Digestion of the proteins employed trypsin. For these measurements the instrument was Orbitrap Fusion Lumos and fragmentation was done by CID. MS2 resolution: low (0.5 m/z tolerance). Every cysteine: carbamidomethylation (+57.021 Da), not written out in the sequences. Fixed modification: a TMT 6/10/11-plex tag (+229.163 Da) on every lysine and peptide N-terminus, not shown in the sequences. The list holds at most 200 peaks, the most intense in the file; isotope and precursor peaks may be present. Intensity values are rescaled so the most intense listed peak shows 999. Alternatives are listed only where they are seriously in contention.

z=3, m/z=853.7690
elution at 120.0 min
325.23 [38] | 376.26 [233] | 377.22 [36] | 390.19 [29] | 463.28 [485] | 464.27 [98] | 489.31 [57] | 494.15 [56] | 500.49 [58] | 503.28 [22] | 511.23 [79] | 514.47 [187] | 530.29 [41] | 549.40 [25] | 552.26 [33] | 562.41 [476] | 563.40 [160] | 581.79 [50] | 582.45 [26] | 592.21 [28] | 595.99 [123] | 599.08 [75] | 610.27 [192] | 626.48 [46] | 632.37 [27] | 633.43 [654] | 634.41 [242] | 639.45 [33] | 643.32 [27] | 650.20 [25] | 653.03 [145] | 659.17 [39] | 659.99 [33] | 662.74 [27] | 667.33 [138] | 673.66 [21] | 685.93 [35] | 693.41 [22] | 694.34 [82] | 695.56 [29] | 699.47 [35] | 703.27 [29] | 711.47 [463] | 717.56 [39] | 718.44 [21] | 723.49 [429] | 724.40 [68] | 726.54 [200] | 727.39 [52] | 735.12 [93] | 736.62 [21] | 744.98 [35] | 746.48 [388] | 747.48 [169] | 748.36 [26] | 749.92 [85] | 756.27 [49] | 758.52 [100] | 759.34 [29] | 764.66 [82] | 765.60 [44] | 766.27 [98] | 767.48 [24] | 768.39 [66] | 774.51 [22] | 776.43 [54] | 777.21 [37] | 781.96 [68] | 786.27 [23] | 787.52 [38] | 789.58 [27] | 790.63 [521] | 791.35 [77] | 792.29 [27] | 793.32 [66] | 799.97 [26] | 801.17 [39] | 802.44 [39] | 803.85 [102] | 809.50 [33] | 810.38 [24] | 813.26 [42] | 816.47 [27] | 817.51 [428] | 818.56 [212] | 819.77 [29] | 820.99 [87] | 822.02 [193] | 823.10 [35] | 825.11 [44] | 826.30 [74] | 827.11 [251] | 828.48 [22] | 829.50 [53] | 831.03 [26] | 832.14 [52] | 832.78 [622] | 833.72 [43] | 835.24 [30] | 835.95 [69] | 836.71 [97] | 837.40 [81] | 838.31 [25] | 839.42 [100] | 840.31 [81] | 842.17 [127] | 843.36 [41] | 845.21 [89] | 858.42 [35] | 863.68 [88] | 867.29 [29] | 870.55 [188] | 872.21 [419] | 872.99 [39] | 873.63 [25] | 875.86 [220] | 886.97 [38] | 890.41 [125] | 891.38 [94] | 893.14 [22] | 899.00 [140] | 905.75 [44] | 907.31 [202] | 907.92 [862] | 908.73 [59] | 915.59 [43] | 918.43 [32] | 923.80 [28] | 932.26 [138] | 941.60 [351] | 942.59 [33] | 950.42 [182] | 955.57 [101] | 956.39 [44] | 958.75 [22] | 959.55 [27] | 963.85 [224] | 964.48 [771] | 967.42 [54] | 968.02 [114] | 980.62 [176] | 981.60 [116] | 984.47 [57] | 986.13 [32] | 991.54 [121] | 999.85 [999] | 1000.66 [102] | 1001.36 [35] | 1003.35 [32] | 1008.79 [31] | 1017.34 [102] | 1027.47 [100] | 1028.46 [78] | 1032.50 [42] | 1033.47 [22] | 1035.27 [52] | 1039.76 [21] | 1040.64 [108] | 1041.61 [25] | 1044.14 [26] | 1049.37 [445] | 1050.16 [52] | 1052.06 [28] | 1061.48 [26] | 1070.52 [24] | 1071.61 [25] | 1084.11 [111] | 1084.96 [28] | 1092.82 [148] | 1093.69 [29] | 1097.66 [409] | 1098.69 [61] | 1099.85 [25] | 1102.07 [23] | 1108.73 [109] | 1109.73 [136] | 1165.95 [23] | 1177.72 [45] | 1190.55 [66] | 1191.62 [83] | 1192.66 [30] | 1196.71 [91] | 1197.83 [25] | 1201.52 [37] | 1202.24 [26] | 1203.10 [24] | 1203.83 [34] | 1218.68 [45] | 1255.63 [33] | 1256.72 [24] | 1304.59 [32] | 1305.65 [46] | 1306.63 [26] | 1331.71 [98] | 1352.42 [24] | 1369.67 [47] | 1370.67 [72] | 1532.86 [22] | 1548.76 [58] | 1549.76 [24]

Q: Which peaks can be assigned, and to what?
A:
999.85: b14^2+
633.43: y4
790.63: b10^2+
463.28: y2
562.41: y3
1049.37: b15^2+
817.51: y6
872.21: b11^2+
746.48: y5
634.41: y4 M+1
376.26: y1
963.85: b13^2+
818.56: y6 M+1
907.31: b12^2+
726.54: b9^2+
514.47: b6^2+
980.62: y7
747.48: y5 M+1
563.40: y3 M+1
1092.82: b16^2+
653.03: b8^2+
890.41: b5
981.60: y7 M+1
1108.73: y8
1027.47: b6
464.27: y2 M+1
1028.46: b6 M+1
1190.55: b7
776.43: b4
1369.67: y10
377.22: y1 M+1
1255.63: y9
1304.59: b8
1256.72: y9 M+1
1532.86: y11
503.28: b2

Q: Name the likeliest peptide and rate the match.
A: LCSWNHYNM(ox)QYALAVSK (99%)

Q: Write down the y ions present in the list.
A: y1, y2, y3, y4, y5, y6, y7, y8, y9, y10 and y11.

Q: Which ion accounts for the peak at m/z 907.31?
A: m/z 907.31, ion b12^2+, the first 12 residues (LCSWNHYNMQYA), charge 2+.

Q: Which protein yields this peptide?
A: Periodic tryptophan protein 2 homolog (PWP2, Q15269), residues 862 to 878.

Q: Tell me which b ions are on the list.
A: b2, b4, b5, b6, b7, b8, b9, b10, b11, b12, b13, b14, b15 and b16.